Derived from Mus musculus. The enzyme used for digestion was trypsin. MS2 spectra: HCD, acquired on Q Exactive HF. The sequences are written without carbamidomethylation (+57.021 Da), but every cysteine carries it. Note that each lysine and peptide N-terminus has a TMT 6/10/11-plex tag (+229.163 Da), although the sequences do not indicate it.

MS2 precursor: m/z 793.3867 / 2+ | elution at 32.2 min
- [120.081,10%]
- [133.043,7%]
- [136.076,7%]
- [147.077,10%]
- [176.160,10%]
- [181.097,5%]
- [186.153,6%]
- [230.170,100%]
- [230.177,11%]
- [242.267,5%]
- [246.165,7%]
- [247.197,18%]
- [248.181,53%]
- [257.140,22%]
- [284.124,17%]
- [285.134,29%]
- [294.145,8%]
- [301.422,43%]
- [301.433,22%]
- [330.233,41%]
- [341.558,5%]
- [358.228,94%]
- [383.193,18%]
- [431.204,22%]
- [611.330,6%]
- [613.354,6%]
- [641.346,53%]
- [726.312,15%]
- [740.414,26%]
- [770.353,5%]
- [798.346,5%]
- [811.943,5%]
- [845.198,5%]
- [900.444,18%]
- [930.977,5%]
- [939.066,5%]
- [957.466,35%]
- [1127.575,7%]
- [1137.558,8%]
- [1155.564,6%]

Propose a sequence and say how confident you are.
- QPGEVCGPTHFQ: confident

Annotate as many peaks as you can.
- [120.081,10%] [F immonium]
- [133.043,7%] [C(cam) immonium]
- [136.076,7%] [n/a]
- [147.077,10%] [y1]
- [176.160,10%] [n/a]
- [181.097,5%] [n/a]
- [186.153,6%] [n/a]
- [230.170,100%] [intact tag]
- [230.177,11%] [n/a]
- [242.267,5%] [n/a]
- [246.165,7%] [n/a]
- [247.197,18%] [n/a]
- [248.181,53%] [n/a]
- [257.140,22%] [int HF-CO]
- [284.124,17%] [int PGE]
- [285.134,29%] [int HF]
- [294.145,8%] [y2]
- [301.422,43%] [n/a]
- [301.433,22%] [n/a]
- [330.233,41%] [a1]
- [341.558,5%] [n/a]
- [358.228,94%] [b1]
- [383.193,18%] [int PGEV]
- [431.204,22%] [y3]
- [611.330,6%] [n/a]
- [613.354,6%] [a4]
- [641.346,53%] [b4]
- [726.312,15%] [n/a]
- [740.414,26%] [b5]
- [770.353,5%] [n/a]
- [798.346,5%] [n/a]
- [811.943,5%] [n/a]
- [845.198,5%] [n/a]
- [900.444,18%] [b6]
- [930.977,5%] [n/a]
- [939.066,5%] [n/a]
- [957.466,35%] [b7]
- [1127.575,7%] [a9]
- [1137.558,8%] [b9-H2O]
- [1155.564,6%] [b9]

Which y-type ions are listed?
y1, y2 and y3.

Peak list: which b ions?
b1, b4, b5, b6, b7 and b9.

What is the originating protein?
Basement membrane-specific heparan sulfate proteoglycan core protein (Hspg2, Q05793), residues 363 to 374.

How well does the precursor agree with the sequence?
Compared with the calculated m/z (793.3852), the error amounts to +1.9 ppm.